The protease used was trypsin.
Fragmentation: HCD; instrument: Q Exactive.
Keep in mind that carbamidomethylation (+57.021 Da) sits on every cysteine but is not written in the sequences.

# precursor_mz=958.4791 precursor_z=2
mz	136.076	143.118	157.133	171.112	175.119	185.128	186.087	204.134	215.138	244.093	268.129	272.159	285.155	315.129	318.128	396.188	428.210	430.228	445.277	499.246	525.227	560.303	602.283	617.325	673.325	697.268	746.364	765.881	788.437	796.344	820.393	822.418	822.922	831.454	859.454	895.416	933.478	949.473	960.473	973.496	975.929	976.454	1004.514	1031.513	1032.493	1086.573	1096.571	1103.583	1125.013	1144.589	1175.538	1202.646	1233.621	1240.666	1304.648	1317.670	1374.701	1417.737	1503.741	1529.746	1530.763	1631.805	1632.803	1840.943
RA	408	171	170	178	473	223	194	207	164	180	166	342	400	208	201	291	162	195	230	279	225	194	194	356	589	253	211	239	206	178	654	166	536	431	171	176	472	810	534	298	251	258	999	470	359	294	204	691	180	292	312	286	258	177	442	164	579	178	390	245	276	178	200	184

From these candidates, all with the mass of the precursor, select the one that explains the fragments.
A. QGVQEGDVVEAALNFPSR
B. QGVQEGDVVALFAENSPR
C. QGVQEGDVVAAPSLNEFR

QGVQEGDVVALFAENSPR, labeled B.

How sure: 0.99
Labelled peaks: y1 (175.12) | y5 (602.28) | y6 (673.33) | y7 (820.39) | y8 (933.48) | y9 (1004.51) | y10 (1103.58) | y11 (1202.65) | y12 (1317.67) | y13 (1374.70) | y14 (1503.74) | y15 (1631.81) | b2 (186.09) | b3 (285.16) | b11 (1096.57) | b3-NH3 (268.13) | b4-NH3 (396.19) | b5-NH3 (525.23) | b8-NH3 (796.34) | b9-NH3 (895.42) | parent-H2O(2+) (949.47) | internal VA-CO (143.12) | internal AL-CO (157.13) | internal VA (171.11) | internal AL (185.13) | internal EN (244.09) | internal QEG (315.13) | y15+i (1632.80)